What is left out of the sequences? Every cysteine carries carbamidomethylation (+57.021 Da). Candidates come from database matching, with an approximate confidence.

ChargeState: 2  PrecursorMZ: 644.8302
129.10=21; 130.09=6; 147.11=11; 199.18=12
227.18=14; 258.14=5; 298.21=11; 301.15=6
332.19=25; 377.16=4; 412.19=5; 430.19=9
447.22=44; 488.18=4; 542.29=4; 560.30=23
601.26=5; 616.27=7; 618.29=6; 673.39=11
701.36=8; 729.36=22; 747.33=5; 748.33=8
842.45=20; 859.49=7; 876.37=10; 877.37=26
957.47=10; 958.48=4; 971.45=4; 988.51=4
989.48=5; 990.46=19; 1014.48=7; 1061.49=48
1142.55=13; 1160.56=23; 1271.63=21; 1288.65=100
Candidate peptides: {"KGDEWIIN(deam)GQK": "99%"}
Modifications: deamidation on N8 | Calculated mass: 1287.6459 Da | Explained intensity: 69% | Bonds covered: 9 of 10 | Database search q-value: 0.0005
Assignments: 129.10 = y1-H2O | 130.09 = y1-NH3 | 147.11 = y1 | 199.18 = int(II-CO) | 227.18 = int(II) | 258.14 = y2-NH3 | 301.15 = b3 | 332.19 = y3 | 412.19 = b4-H2O | 430.19 = b4 | 447.22 = y4 | 488.18 = int(GDEW) | 560.30 = y5 | 616.27 = b5 | 673.39 = y6 | 701.36 = a6 | 729.36 = b6 | 842.45 = b7 | 957.47 = b8 | 988.51 = y8 | 1014.48 = b9 | 1142.55 = b10 | 1160.56 = y10 | 1288.65 = parent

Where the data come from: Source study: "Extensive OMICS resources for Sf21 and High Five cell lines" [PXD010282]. Organisms in this study: Spodoptera frugiperda and Trichoplusia ni. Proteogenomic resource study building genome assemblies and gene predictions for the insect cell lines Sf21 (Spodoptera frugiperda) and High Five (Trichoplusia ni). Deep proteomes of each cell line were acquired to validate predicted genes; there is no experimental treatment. Recorded for this sample: strain: High Five; material: cells; extract: tryptic peptides, high pH reversed-phase prefractionated; method: MaxQuant Andromeda peak list, HCD FTMS. The proteins underwent trypsin digestion. The software merged each recognised isotope cluster into one peak at charge 1.